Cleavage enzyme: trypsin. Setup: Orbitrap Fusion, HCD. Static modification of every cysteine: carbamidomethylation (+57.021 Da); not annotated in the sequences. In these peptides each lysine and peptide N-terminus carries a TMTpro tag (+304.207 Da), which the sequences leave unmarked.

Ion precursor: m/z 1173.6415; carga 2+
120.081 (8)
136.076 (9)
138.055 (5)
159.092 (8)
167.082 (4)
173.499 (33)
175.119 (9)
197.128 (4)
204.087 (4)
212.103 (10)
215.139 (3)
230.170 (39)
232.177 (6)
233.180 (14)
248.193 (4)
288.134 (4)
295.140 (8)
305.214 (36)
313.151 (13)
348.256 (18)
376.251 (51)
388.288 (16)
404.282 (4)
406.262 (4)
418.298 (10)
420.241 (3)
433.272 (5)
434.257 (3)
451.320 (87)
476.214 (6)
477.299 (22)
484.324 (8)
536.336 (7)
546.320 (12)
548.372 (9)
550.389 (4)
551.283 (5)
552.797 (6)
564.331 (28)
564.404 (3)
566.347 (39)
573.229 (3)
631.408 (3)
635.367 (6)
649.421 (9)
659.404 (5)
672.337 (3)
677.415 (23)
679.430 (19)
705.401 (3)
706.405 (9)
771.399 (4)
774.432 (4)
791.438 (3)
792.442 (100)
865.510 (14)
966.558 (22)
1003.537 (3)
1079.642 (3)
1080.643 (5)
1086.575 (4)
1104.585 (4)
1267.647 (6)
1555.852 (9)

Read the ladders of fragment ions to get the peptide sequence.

Precursor (2+) at m/z 1173.6415: neutral mass 2345.268 Da.

Start at 19.018 (water plus a proton) and follow the y series from the C-terminus:
y1 451.320: +432.302 = K(+304.21)
y2 566.347: +115.027 = D
y3 679.430: +113.083 = L/I
y4 865.510: +186.080 = W
y5 966.558: +101.048 = T
y6 1079.642: +113.084 = L/I
Whole peptide (MH+) minus the last y ion: 1266.63 = an unassigned stretch

b-ion series, N-terminus onward, starting at 1.007 (a proton):
b1 376.251: +375.244 = A with the terminal +304.21
b2 477.299: +101.048 = T
b3 564.331: +87.032 = S
b4 677.415: +113.084 = L/I
b5 792.442: +115.027 = D
b7 1003.537: +211.095 = a mass that would fit N + P
b8 1104.585: +101.048 = T
b9 1267.647: +163.062 = Y

Together the steps give ATSLD[gap 211.095]TYLTWLDK, with each open stretch written as its mass. I and L are not distinguished.

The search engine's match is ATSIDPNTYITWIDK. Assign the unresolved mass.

PN weighs 211.096, for the gap of 211.095.
The whole peptide comes to 2345.276 Da, against 2345.268 measured.

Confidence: high
Ion assignments: {"136.076": "Imm-Y", "159.092": "Imm-W", "197.128": "IT-18 internal", "212.103": "PN internal", "215.139": "IT internal", "288.134": "TW internal", "295.140": "PNT-18 internal", "305.214": "tag ion", "313.151": "PNT internal", "348.256": "a1", "376.251": "b1", "451.320": "y1", "476.214": "PNTY internal", "477.299": "b2", "536.336": "a3", "546.320": "b3-18", "564.331": "b3", "566.347": "y2", "649.421": "a4", "659.404": "b4-18", "677.415": "b4", "679.430": "y3", "774.432": "b5-18", "792.442": "b5", "865.510": "y4", "966.558": "y5", "1003.537": "b7", "1079.642": "y6", "1086.575": "b8-18", "1104.585": "b8", "1267.647": "b9"}